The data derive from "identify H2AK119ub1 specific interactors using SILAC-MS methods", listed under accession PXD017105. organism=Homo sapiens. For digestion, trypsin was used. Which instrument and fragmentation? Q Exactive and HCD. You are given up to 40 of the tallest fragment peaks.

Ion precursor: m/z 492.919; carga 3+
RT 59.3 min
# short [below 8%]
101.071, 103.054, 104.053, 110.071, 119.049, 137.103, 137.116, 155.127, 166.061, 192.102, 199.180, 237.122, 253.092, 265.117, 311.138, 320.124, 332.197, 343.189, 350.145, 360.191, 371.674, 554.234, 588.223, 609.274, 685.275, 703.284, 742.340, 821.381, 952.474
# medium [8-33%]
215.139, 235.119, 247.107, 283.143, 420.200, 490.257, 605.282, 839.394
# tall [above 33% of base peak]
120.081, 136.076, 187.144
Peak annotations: 155.127: y1 +K[Label:13C(6)15N(2)], 343.189: y3 +GM, 490.257: y4 +F, 605.282: y5 +D, 742.340: y6 +H, 371.674: y6++, 839.394: y7 +P, 420.200: y7++, 952.474: y8 +I, 311.138: b2 +FY, 137.116: y1-H2O, 821.381: y7-H2O, 283.143: a2, 187.144: internal-TL-CO, 215.139: internal-TL, 235.119: internal-PH, 237.122: internal-YT-CO, 247.107: internal-YT-H2O, 253.092: internal-HD, 265.117: internal-YT, 320.124: internal-DFG, 350.145: internal-PHD, 554.234: internal-PHDFG, 685.275: internal-PHDFGM, 104.053: immonium M, 110.071: immonium H, 120.081: immonium F, 136.076: immonium Y
Leading candidate: FYTLIPHDFGMK[Label:13C(6)15N(2)]
P(correct): 99%
Alternative assignments: -
Formula: C65[13C]6H101N13[15N]2O17S
Intensity explained: 91%
Cleavages seen: 8 of 11
Species: Homo sapiens
Precursor neutral mass: 1475.735 Da
Residues whose order the peaks leave open: F1-Y2, T3-L4, G10-M11